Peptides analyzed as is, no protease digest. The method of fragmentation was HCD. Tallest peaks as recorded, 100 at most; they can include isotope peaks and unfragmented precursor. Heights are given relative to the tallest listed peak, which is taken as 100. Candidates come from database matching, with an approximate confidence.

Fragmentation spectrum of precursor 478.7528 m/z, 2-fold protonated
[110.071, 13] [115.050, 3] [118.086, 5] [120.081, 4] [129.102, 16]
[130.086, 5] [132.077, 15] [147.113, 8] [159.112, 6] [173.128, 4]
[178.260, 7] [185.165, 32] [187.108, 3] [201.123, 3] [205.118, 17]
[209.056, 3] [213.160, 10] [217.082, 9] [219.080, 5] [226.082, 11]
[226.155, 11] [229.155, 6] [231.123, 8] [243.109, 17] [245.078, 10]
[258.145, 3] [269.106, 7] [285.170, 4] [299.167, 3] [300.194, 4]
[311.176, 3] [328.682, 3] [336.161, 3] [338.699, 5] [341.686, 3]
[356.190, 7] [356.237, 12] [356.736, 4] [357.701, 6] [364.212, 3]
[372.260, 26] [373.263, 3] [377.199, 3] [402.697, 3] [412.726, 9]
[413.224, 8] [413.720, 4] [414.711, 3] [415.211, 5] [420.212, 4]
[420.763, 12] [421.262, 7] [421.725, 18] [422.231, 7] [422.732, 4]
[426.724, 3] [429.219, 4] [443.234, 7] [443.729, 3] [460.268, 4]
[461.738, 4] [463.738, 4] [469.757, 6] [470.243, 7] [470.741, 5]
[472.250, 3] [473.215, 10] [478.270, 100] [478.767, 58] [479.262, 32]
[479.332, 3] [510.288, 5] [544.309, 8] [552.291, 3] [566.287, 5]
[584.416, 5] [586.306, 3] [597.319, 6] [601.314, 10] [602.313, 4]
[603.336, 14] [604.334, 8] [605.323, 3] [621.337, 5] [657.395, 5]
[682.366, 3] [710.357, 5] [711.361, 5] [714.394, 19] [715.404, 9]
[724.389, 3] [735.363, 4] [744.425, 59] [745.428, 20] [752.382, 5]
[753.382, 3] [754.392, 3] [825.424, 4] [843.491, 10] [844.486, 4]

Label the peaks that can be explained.
110.071	immonium H
118.086	y1+
187.108	y2-H2O+
205.118	y2+
226.082	b2-NH3+
243.109	b2+
311.176	b5++
336.161	y3+
356.190	b3+
357.701	y6++
412.726	y7-H2O++
413.224	y7-H2O++ isotope
420.212	b7++
421.725	y7++
422.231	y7++ isotope
422.732	y7++ 2nd isotope
470.243	parent-NH3++
470.741	parent-NH3++ isotope
473.215	y4+
510.288	internal LKHM
601.314	y5+
602.313	y5+ isotope
603.336	b5-H2O+
604.334	b5-H2O+ isotope
621.337	b5+
714.394	y6+
715.404	y6+ isotope
724.389	a6+
735.363	b6-NH3+
752.382	b6+
753.382	b6+ isotope
754.392	b6+ 2nd isotope
825.424	y7-NH3+

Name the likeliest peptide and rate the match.
NQLKHMSV 99%

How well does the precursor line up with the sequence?
theoretical_mz=478.7527; error=+0.1 ppm.

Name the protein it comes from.
Replication protein A 32 kDa subunit (RPA2, P15927), residues 232 to 239.

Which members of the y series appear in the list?
y1, y2, y3, y4, y5, y6 and y7.